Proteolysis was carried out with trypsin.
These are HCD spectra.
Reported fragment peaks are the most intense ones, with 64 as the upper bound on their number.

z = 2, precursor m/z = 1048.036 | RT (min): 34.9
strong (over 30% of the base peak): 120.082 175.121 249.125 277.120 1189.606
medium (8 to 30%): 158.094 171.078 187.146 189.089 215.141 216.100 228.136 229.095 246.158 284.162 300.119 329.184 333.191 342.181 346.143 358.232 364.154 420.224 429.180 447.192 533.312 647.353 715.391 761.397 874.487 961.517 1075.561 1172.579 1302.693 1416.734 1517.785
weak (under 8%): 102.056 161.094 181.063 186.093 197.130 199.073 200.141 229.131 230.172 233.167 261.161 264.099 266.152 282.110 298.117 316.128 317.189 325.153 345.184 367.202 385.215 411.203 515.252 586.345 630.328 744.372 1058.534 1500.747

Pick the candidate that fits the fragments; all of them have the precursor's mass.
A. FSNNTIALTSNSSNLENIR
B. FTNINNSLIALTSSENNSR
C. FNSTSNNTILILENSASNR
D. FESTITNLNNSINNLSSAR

It is D, FESTITNLNNSINNLSSAR.

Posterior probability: 0.99
Ion assignments:
imm E	102.056
imm F	120.082
y1-17	158.094
int ST-28	161.094
int ST-18	171.078
y1	175.121
int TI-28	187.146
int ST	189.089
int TI-18	197.130
int NL-28	200.141
int TI	215.141
int TN	216.100
int NL	228.136
int NN	229.095
y2-17	229.131
y2	246.158
a2	249.125
b2	277.120
int NNS-18	298.117
int NNS	316.128
int ITN	329.184
y3	333.191
int NLN	342.181
b3-18	346.143
b3	364.154
y4	420.224
b4-18	447.192
y5	533.312
y6-17	630.328
y6	647.353
y7-17	744.372
y7	761.397
y8	874.487
y9	961.517
y10-17	1058.534
y10	1075.561
y11-17	1172.579
y11	1189.606
y12	1302.693
y13	1416.734
y14-17	1500.747
y14	1517.785